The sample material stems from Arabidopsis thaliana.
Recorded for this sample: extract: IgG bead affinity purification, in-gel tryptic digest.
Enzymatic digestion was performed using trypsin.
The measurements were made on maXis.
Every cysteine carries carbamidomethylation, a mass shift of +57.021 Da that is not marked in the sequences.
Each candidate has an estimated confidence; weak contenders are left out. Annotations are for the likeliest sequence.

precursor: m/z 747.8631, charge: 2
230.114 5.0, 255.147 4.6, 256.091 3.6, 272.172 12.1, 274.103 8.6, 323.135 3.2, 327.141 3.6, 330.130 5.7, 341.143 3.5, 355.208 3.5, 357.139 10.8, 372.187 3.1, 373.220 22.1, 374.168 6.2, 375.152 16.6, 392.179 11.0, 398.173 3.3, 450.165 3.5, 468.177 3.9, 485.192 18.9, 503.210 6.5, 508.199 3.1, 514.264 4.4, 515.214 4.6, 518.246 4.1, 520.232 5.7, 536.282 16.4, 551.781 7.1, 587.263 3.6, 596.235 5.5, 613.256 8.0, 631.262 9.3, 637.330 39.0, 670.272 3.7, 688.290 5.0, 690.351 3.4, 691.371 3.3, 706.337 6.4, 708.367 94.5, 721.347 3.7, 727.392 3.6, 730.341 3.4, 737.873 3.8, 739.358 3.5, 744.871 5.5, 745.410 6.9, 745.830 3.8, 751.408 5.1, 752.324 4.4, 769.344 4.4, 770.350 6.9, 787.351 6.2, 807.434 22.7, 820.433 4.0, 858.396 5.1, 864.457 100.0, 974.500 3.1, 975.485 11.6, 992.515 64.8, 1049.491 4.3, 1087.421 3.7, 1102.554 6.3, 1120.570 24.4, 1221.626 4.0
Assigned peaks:
  230.114 int. TQ
  255.147 y2-17
  256.091 b3-18
  272.172 y2
  274.103 b3
  355.208 y3-18
  357.139 b4-18
  373.220 y3
  375.152 b4
  503.210 b5
  536.282 y4
  551.781 y10-18^2+
  613.256 b6-18
  631.262 b6
  637.330 y5
  688.290 b7
  690.351 y6-18
  708.367 y6
  769.344 b8-18
  787.351 b8
  807.434 y7
  858.396 b9
  864.457 y8
  974.500 y9-18
  975.485 y9-17
  992.515 y9
  1102.554 y10-18
  1120.570 y10
  1221.626 y11
Putative peptide: SGETQQGVATYTPR 99%
Mods: none | Molecular formula: C62H99N19O24 | Calculated mass: 1493.7110 Da | Mass error: +0.4 ppm | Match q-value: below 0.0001 | Measured neutral mass: 1493.712 Da | Order taken from the database: S1-E3, P13-R14